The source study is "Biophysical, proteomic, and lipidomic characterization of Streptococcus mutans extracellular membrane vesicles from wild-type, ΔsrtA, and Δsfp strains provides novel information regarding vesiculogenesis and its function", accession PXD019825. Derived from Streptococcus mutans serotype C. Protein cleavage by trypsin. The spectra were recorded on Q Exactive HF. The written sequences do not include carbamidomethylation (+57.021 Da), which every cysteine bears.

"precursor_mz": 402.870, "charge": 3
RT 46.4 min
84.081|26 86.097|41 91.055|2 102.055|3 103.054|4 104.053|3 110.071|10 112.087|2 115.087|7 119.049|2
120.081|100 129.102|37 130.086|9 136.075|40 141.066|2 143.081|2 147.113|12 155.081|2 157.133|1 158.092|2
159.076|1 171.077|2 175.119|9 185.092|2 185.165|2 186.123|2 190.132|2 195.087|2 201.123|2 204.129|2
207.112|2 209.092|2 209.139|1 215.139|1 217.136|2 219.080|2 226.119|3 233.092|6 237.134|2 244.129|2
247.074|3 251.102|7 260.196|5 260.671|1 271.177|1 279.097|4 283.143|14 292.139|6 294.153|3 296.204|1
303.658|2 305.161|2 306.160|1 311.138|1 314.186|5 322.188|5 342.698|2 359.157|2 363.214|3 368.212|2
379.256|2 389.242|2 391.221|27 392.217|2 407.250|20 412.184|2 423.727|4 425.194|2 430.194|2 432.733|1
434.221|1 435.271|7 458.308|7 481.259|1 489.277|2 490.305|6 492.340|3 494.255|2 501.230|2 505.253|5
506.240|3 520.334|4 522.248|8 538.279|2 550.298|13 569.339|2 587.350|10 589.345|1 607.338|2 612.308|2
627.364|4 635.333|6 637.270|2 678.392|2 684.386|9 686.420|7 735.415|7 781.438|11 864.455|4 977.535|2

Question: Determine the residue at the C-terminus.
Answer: Lysine, i.e. K.

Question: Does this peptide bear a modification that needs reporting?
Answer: No, nothing to report.

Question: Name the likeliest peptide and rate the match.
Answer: FYDPGHVMLK
How sure: 0.99
Other contenders: -

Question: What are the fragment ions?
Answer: 84.081 [imm K-NH3], 86.097 [imm L/I], 104.053 [imm M], 110.071 [imm H], 120.081 [imm F], 129.102 [y1-H2O], 130.086 [y1-NH3], 136.075 [imm Y], 147.113 [y1], 155.081 [internal-PG], 195.087 [internal-GH], 209.139 [internal-HV-CO], 237.134 [internal-HV], 251.102 [internal-YD-CO], 260.196 [y2], 279.097 [internal-YD], 283.143 [a2], 292.139 [internal-PGH], 294.153 [internal-GHV], 311.138 [b2], 314.186 [y5++], 342.698 [y6++], 359.157 [b6++], 391.221 [y7++], 425.194 [internal-GHVM], 481.259 [internal-HVML], 490.305 [y4], 522.248 [internal-PGHVM], 627.364 [y5], 635.333 [internal-PGHVML], 684.386 [y6], 781.438 [y7]